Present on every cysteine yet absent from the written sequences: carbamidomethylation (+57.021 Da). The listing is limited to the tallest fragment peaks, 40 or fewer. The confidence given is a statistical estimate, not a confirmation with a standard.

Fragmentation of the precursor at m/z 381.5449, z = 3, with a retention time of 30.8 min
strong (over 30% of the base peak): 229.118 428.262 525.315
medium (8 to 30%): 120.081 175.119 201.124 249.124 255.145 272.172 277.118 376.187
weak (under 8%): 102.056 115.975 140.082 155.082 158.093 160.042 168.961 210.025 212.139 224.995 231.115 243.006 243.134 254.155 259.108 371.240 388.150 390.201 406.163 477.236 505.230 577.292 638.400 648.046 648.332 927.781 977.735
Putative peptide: VEFELPGVPR, toss-up; else VEFEIPGVPR, toss-up
Measured neutral mass: 1141.613 Da
Fragment assignments (top candidate):
| m/z | ion |
|---|---|
| 102.056 | imm E |
| 120.081 | imm F |
| 155.082 | internal-PG |
| 158.093 | y1-17 |
| 175.119 | y1 |
| 201.124 | a2 |
| 229.118 | b2 |
| 243.134 | internal-EL |
| 249.124 | internal-EF-28 |
| 255.145 | y2-17 |
| 259.108 | internal-EF-18 |
| 272.172 | y2 |
| 277.118 | internal-EF |
| 371.240 | y3 |
| 376.187 | b3 |
| 388.150 | internal-EFE-18 |
| 390.201 | internal-FEL |
| 406.163 | internal-EFE |
| 428.262 | y4 |
| 477.236 | a4 |
| 505.230 | b4 |
| 525.315 | y5 |
| 638.400 | y6 |

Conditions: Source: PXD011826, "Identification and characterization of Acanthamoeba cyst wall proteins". This sample is of Acanthamoeba castellanii str. Neff origin. Experimental condition: strain: Neff; material: purified mature cyst walls. The proteins were cleaved with trypsin.